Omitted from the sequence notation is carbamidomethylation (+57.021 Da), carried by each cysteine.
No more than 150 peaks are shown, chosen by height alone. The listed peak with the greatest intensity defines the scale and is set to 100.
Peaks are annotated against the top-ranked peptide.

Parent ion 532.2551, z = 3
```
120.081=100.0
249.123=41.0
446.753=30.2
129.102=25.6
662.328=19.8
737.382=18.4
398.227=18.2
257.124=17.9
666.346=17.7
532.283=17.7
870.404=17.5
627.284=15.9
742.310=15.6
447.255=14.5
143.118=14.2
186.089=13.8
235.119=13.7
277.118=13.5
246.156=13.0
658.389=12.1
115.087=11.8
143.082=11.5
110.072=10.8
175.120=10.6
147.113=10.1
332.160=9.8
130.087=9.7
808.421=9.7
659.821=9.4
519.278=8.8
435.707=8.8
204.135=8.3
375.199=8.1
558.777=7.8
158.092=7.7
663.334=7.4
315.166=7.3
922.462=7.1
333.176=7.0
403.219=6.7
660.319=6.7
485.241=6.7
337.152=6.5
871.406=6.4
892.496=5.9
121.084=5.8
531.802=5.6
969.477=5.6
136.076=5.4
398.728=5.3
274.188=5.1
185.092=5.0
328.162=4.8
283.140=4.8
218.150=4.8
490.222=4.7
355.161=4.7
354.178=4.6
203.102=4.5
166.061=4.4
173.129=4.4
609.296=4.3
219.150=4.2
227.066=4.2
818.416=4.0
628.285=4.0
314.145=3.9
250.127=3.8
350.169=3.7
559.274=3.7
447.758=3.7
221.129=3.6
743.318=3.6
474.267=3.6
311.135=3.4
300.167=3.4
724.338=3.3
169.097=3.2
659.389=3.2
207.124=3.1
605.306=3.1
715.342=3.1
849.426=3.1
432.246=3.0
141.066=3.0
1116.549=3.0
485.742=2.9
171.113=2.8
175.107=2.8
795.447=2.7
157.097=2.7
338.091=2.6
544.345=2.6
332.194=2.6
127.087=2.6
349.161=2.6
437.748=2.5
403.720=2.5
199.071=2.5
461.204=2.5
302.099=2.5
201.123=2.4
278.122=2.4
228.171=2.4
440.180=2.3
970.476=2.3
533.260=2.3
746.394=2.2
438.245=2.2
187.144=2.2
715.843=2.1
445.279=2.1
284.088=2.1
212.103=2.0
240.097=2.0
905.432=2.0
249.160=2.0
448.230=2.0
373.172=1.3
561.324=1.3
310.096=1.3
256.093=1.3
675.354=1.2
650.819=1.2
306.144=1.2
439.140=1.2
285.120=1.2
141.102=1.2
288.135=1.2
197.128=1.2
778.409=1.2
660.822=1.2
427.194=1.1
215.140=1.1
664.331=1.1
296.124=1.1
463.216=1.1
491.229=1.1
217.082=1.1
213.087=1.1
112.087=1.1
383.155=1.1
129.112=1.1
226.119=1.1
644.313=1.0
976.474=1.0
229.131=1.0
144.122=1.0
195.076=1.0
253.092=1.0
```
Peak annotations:
110.072: H immonium
112.087: R-NH3 immonium
120.081: F immonium
121.084: F immonium isotope
129.112: R immonium
158.092: y1-NH3
175.107: internal TT-CO
175.120: y1
185.092: internal TT-H2O
203.102: internal TT
228.171: internal VK
229.131: y2-NH3
246.156: y2
249.123: a2
250.127: a2 isotope
253.092: internal DH
277.118: b2
278.122: b2 isotope
314.145: y5 2+
350.169: a3
375.199: y3
427.194: y7-NH3 2+
435.707: y7 2+
461.204: b4-H2O
485.241: y8 2+
485.742: y8 2+ isotope
490.222: y4
491.229: y4 isotope
558.777: y9 2+
559.274: y9 2+ isotope
609.296: y10 2+
627.284: y5
628.285: y5 isotope
650.819: y11-H2O 2+
659.821: y11 2+
660.319: y11 2+ isotope
660.822: y11 2+ 2nd isotope
715.342: y12-H2O 2+
715.843: y12-H2O 2+ isotope
724.338: y12 2+
742.310: y6
743.318: y6 isotope
870.404: y7
871.406: y7 isotope
969.477: y8
970.476: y8 isotope
1116.549: y9
Best match: FETTFVKDHDEAR
Match confidence: secure, 99%
Error: +0.7 ppm
Intensity explained: 41%
Source protein: STAS/SEC14 domain-containing protein (MXAN_7297, Q1CW13)
Species: Myxococcus xanthus
Neutral mass: 1593.743 Da
Residues the ladder does not order: none

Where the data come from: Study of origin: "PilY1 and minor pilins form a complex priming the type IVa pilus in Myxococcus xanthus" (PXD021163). Taxon: Myxococcus xanthus DK 1622. Proteins were proteolysed with trypsin. The instrument in this experiment was Q Exactive.